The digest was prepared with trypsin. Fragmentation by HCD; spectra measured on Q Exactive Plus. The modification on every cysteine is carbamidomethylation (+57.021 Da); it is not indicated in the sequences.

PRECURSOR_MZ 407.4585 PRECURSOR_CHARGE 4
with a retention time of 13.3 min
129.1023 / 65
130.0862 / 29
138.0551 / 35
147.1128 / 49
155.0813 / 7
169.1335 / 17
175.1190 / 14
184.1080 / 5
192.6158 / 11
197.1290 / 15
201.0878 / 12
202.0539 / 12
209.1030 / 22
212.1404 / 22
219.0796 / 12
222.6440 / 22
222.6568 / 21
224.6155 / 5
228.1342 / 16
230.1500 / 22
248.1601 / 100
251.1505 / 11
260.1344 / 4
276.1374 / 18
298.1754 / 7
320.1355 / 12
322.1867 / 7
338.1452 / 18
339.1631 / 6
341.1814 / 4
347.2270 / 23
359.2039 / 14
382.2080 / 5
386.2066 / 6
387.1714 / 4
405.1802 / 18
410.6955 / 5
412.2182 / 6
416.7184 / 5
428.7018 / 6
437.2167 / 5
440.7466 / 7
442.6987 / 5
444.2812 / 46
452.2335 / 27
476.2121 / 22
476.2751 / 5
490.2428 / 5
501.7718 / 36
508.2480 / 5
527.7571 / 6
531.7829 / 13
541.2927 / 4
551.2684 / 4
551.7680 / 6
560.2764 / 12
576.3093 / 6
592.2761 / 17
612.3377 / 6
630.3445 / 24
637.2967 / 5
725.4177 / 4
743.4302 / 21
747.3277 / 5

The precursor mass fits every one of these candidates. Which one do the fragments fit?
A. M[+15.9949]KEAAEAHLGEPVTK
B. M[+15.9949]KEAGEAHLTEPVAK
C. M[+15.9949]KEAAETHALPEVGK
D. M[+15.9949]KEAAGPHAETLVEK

Answer: A
How many b and y ions does each candidate match? 16 for A, 5 for B, 6 for C and 5 for D.

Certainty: 0.99
Assigned peaks:
mz,ion
147.1128,y1
248.1601,y2
347.2270,y3
444.2812,y4
222.6440,y4 2+
630.3445,y6
743.4302,y7
440.7466,y8 2+
576.3093,y11 2+
276.1374,b2
405.1802,b3
476.2121,b4
747.3277,b7
442.6987,b8 2+
527.7571,b10 2+
592.2761,b11 2+
129.1023,y1-H2O
130.0862,y1-NH3
230.1500,y2-H2O
612.3377,y6-H2O
725.4177,y7-H2O
531.7829,y10-H2O 2+
212.1404,b2-CH4SO
341.1814,b3-CH4SO
387.1714,b3-H2O
412.2182,b4-CH4SO
490.2428,b9-H2O 2+
169.1335,internal PV-CO
197.1290,internal PV
201.0878,internal EA
209.1030,internal AH
251.1505,internal HL
298.1754,internal PVT
320.1355,internal EAH-H2O
322.1867,internal AHL
338.1452,internal EAH
437.2167,internal HLGE